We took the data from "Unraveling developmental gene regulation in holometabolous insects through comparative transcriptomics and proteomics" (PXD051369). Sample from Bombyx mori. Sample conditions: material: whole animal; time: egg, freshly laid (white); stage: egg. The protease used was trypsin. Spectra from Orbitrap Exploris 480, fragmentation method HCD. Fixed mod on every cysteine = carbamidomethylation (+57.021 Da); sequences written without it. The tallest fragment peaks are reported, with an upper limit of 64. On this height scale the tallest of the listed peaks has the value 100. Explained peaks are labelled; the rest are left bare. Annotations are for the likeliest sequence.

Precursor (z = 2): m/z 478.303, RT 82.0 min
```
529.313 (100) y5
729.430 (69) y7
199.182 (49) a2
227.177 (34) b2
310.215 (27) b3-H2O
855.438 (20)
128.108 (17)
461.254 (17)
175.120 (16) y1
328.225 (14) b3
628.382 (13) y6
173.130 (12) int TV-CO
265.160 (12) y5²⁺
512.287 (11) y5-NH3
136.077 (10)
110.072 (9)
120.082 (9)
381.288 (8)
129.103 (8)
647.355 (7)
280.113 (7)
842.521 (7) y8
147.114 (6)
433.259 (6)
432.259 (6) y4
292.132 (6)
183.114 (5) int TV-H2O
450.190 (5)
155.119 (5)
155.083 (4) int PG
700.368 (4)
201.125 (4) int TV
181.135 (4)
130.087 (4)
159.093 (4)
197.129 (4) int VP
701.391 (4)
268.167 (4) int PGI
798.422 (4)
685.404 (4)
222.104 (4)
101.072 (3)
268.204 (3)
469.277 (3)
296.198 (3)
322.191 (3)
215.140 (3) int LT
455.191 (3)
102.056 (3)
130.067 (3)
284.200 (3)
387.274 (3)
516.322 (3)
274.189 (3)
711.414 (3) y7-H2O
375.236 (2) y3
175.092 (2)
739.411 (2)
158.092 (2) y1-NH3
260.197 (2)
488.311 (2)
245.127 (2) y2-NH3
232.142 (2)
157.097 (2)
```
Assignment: LLTVPGISR
Assignment confidence: 99%
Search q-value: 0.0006; Neutral mass: 954.591 Da; Stretches of unproven order: I7-S8